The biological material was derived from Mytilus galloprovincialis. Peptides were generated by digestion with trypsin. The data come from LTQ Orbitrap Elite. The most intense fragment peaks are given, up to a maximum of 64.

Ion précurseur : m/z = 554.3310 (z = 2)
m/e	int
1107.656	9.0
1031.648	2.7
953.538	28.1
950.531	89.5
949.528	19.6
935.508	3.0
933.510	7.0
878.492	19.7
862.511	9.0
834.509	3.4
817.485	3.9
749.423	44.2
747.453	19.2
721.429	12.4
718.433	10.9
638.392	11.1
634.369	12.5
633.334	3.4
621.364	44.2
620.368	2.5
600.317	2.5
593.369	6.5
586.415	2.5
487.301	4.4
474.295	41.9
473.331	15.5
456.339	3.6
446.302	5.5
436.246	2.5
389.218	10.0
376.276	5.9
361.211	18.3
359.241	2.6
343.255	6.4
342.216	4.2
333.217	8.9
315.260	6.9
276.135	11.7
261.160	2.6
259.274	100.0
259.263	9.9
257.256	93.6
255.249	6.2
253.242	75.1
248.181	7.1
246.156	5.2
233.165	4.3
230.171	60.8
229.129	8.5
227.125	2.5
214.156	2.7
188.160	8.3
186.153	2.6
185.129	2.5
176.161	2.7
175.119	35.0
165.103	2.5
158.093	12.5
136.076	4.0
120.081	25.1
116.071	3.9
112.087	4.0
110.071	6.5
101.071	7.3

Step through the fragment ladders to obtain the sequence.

Precursor at m/z 554.3310 and 2+, hence neutral mass 1106.647 Da.

The y series goes from the C-terminus, and its starting value is water plus a proton (19.018):
y1 175.119: +156.101 = R
y2 246.156: +71.037 = A
y3 359.241: +113.085 = L/I
y4 487.301: +128.060 = Q
y5 634.369: +147.068 = F
y6 747.453: +113.084 = L/I
From the last y ion to the whole peptide (MH+): 360.20 = M with the terminal +229.16

b-ion ladder, read starting at the N-terminus, from a single proton (1.007):
b1 361.211: +360.204 = M with the terminal +229.16
b2 474.295: +113.084 = L/I
b3 621.364: +147.069 = F
b4 749.423: +128.059 = Q
b5 862.511: +113.088 = L/I
Taking water and the last b ion from MH+ leaves 227.13 = a gap that could be A + R, or L/I + N, or Q + V

Peptide matched to the spectrum: (tmt)-MLFQLAR, computed mass 1106.647 Da. Telling L from I takes more than these masses.

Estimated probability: 99%
Peak identities: Q immonium at 101.071 | R-NH3 immonium at 112.087 | F immonium at 120.081 | y1-NH3 at 158.093 | y1 at 175.119 | y2-NH3 at 229.129 | whole tag at 230.171 | y2 at 246.156 | a1 at 333.217 | y3-NH3 at 342.216 | y3 at 359.241 | b1 at 361.211 | int LFQ at 389.218 | a2 at 446.302 | b2 at 474.295 | y4 at 487.301 | a3 at 593.369 | b3 at 621.364 | y5 at 634.369 | a4 at 721.429 | y6 at 747.453 | b4 at 749.423 | a5 at 834.509 | b5 at 862.511 | precursor at 1107.656